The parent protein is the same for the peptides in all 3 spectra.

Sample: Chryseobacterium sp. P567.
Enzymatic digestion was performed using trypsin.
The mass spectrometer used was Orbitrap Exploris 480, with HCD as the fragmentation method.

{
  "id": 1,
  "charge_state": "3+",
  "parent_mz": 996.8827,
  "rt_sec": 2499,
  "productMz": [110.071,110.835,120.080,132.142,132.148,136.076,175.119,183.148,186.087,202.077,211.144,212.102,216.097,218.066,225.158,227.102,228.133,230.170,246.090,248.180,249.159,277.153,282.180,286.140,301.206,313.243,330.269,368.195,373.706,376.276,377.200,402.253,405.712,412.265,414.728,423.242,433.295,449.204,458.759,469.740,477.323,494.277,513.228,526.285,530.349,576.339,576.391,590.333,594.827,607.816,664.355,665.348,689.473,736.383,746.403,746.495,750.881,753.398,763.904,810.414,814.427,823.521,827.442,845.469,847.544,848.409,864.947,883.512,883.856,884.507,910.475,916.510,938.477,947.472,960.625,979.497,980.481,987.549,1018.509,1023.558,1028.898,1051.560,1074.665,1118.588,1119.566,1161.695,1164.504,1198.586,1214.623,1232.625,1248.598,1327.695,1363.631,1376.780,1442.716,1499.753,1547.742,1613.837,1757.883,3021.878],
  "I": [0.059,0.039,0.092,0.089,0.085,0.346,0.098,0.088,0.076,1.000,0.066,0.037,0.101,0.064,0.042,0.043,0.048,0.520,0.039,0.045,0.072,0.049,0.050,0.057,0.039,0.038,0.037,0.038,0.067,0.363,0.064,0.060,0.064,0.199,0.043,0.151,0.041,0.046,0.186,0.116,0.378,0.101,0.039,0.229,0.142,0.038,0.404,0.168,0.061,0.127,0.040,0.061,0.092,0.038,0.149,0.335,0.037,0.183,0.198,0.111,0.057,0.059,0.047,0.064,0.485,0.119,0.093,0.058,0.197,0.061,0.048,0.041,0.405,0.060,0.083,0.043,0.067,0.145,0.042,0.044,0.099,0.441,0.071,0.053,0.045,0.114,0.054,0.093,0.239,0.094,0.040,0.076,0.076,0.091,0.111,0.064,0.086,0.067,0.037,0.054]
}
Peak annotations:
mz,ion
136.076,Y immonium
230.170,intact tag
286.140,IDG internal
301.206,b1
376.276,y1
402.253,b2
449.204,YIDG internal
477.323,y2
576.391,y3
590.333,b4
689.473,y4
746.495,y5
753.398,b5
810.414,b6
847.544,y6
910.475,a7
938.477,b7
960.625,y7
1023.558,a8
1051.560,b8
1074.665,y8
1161.695,y9
1214.623,b9
1327.695,b10
1376.780,y11
1442.716,b11
1499.753,b12
Putative IDs:
1) [+229.1629]-ATSTYGQLYIDGLSQSNITGIVTK[+229.1629], secure

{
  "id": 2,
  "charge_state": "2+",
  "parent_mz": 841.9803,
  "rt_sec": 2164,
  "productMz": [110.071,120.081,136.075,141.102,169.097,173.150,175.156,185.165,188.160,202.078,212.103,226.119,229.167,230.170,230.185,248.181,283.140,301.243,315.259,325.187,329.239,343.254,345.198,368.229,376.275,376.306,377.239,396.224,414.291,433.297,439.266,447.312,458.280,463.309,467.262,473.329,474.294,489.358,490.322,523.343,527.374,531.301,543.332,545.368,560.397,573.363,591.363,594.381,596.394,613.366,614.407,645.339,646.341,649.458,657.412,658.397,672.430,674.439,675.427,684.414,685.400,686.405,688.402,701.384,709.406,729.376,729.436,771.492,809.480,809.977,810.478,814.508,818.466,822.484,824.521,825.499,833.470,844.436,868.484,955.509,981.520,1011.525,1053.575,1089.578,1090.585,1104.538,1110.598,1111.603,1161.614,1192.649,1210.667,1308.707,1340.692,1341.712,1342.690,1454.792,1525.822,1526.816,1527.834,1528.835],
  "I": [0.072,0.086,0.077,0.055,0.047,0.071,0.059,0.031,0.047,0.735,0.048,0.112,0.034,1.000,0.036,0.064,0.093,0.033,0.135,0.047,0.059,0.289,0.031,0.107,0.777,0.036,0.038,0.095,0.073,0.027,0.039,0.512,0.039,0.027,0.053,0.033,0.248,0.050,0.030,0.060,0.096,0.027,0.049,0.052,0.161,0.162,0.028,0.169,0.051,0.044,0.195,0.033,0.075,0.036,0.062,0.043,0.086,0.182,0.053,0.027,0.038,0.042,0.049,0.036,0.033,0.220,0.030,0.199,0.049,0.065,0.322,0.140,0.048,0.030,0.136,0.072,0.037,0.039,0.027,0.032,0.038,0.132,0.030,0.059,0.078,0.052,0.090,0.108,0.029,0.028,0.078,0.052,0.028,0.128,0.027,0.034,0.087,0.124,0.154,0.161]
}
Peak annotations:
mz,ion
120.081,F immonium
230.170,intact tag
315.259,a1
343.254,b1
376.275,y1
474.294,b2
523.343,y2
545.368,a3
573.363,b3
594.381,y3
672.430,b4
709.406,y4
833.470,parent-NH3++
1011.525,y8
1089.578,b9
1090.585,b9 13C
1110.598,y9
1111.603,y9 13C
1192.649,y10-NH3
Putative IDs:
1) [+229.1629]-IMVVGSGTDAFK[+229.1629], secure

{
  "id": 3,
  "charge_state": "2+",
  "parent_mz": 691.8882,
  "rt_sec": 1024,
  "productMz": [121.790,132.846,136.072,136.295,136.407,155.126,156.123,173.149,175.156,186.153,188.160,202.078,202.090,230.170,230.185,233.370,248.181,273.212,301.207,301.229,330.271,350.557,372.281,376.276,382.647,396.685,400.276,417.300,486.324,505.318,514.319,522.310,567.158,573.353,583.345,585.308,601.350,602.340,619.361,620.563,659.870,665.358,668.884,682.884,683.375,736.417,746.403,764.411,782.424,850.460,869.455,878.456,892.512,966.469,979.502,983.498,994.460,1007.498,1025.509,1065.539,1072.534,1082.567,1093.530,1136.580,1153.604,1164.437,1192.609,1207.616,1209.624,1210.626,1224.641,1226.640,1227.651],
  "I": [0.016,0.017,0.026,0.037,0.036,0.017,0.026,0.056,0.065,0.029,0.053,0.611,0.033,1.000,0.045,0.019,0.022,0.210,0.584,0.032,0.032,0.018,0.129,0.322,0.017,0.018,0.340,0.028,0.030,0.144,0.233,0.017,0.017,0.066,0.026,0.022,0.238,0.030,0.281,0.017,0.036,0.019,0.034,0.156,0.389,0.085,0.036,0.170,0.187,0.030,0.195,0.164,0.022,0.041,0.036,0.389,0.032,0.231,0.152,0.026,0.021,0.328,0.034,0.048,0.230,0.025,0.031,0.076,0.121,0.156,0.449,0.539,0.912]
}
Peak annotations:
mz,ion
230.170,intact tag
273.212,a1
301.207,b1
372.281,a2
376.276,y1
400.276,b2
486.324,a3
505.318,y2
514.319,b3
573.353,a4
583.345,b4-H2O
601.350,b4
602.340,y3-NH3
619.361,y3
682.884,parent-H2O++
683.375,parent-NH3++
736.417,a5
746.403,b5-H2O
764.411,b5
782.424,y4
850.460,a6
869.455,y5
878.456,b6
966.469,y6-NH3
979.502,a7
983.498,y6
1007.498,b7
1065.539,y7-NH3
1082.567,y7
Putative IDs:
1) [+229.1629]-AVNSYNEK[+229.1629], secure

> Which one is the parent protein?
T9SS type A sorting domain-containing protein (EU348_20210, A0A411DSN7, Chryseobacterium indologenes).

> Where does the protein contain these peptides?
IMVVGSGTDAFK (59-70), ATSTYGQLYIDGLSQSNITGIVTK (97-120), AVNSYNEK (249-256).

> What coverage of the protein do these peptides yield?
They cover 44 of 657 residues (7%).